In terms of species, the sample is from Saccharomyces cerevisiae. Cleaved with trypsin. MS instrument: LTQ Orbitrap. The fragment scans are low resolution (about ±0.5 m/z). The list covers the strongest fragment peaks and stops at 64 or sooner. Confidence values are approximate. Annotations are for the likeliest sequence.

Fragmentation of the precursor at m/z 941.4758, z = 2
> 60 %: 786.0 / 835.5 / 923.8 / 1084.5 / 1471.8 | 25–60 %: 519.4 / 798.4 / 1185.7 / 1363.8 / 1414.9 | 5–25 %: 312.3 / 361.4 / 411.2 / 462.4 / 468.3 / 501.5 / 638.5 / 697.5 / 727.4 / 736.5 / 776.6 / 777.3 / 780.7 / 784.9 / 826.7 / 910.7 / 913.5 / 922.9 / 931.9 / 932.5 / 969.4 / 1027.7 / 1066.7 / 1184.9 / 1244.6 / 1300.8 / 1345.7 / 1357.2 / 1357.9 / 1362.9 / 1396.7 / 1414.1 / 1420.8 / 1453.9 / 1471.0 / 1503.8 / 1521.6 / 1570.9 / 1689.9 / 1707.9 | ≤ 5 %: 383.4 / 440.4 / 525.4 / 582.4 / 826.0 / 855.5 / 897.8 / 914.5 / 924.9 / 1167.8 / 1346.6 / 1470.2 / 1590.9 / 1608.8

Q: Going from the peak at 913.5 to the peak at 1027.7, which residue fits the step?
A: Observed difference: 114.2. Matching residue: asparagine (N). Residue mass: 114.0.

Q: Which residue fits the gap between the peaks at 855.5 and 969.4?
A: A residue mass of 114.0, that of asparagine (N), matches the observed gap of 113.9.

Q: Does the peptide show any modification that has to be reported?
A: Yes, the peptide has carbamidomethylation on C13 and a heavy SILAC label on R19.

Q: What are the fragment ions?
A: b3 at 312.3 | a4 at 383.4 | a5 at 440.4 | b7 at 582.4 | y6 at 638.5 | b8 at 697.5 | y15++ at 736.5 | y16-H2O++ at 777.3 | y16++ at 786.0 | y7 or b9 at 798.4 | y17-H2O++ at 826.7 | y17++ at 835.5 | b10 at 855.5 | y8 at 913.5 | y8 13C at 914.5 | precursor-H2O++ at 932.5 | b11 at 969.4 | y9 at 1027.7 | y10 at 1084.5 | y11-H2O at 1167.8 | y11 at 1185.7 | b13 at 1244.6 | y12 at 1300.8 | y13 or b14 at 1357.9 | b15-H2O or y14-H2O at 1396.7 | y14 or b15 at 1414.9 | y15-H2O at 1453.9 | y15 at 1471.8 | y16 at 1570.9

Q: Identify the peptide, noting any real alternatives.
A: VIVVGGGDTGNDC[+57.0215]LGTSVR[+6.0201] 0.99

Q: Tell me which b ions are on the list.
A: b3, b7, b8, b10, b11 and b13.

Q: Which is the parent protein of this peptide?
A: Glutamate synthase [NADH] (GLT1, Q12680), residues 1924 to 1942.

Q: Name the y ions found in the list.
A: y6, y8, y9, y10, y11, y12, y15, y16 and y17.

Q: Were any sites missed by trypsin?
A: No site was missed.